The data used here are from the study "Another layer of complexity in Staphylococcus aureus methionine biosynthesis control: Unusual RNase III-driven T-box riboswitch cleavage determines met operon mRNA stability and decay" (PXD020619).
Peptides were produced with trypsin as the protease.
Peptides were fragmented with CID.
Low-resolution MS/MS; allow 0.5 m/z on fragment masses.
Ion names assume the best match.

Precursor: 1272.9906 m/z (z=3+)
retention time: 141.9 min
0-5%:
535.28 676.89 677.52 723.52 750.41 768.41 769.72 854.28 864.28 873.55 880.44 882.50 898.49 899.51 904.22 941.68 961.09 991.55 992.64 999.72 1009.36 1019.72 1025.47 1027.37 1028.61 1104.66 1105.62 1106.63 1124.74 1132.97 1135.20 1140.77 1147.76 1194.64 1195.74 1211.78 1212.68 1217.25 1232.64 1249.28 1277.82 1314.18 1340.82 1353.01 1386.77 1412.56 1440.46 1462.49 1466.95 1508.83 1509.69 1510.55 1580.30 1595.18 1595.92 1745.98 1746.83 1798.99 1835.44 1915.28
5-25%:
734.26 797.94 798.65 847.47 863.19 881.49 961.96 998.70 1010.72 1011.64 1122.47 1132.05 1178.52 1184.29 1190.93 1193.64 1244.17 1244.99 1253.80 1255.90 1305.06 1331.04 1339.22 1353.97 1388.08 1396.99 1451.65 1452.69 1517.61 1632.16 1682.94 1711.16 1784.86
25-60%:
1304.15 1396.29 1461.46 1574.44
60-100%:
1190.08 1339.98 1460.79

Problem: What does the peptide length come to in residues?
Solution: Number of residues: 36.

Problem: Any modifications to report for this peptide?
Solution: None.

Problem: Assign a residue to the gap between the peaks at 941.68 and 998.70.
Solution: For a gap of 57.02, the match is glycine (G), with residue mass 57.02.

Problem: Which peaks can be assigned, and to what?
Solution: 797.94 = y16++, 880.44 = b8-H2O, 898.49 = b8, 904.22 = y18++, 941.68 = y8, 961.09 = y19++, 998.70 = y9, 999.72 = y9 iso1, 1010.72 = y20++, 1027.37 = b9, 1190.08 = y34+++, 1193.64 = b11-H2O, 1194.64 = b11-H2O iso1, 1304.15 = y25++, 1331.04 = y26-NH3++, 1339.22 = y26++, 1353.97 = b26++, 1451.65 = y28-H2O++ or y28-NH3++, 1466.95 = y14

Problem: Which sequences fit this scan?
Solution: SYFGTDNIELATQDEIVNLVGANPGSLGPVIDKEIK
Conf.: 98%

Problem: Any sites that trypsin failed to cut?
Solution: The enzyme failed to cut after K33, giving a count of 1.

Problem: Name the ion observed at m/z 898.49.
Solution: The annotation at m/z 898.49 is b8, which stands for the first 8 residues (SYFGTDNI), charge 1+.